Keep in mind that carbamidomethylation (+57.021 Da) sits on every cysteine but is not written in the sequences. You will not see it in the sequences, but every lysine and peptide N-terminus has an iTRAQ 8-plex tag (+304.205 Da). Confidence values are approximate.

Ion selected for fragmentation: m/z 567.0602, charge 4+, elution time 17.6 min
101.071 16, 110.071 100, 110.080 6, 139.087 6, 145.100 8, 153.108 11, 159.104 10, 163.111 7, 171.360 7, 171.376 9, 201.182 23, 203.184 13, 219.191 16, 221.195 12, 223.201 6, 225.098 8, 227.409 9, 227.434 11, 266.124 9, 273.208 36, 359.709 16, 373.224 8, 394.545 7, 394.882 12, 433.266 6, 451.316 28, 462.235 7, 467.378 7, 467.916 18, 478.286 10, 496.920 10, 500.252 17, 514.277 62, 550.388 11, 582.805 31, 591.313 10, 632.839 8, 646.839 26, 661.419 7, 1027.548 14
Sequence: QERPPDHQHSAQVK
ID confidence: very strong
Other possibilities: none
Modified residues: only the fixed ones; Mass error: -5.2 ppm; Share of listed intensity explained: 54%; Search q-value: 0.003; Neutral mass: 2264.212 Da; Order not shown by the fragments: E2-R3, P4-D6, H9-Q12
Fragment annotation: 101.071 imm Q | 110.071 imm H | 225.098 int(HS) | 266.124 int(HQ) | 359.709 b3++ | 433.266 b1+ | 451.316 y1+ | 478.286 y6-H2O++ | 514.277 b6++ | 550.388 y2+ | 582.805 b7++ | 646.839 b8++ | 661.419 y3-NH3+ | 1027.548 b6+

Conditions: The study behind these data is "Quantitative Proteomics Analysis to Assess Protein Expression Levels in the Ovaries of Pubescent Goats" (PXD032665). Material from Capra hircus was analysed. Experimental condition: strain: Anhui white goat; material: ovary; itraq mix: prepubertal and pubertal ovaries. Protein digestion was performed with trypsin. The peptides were measured on Q Exactive HF.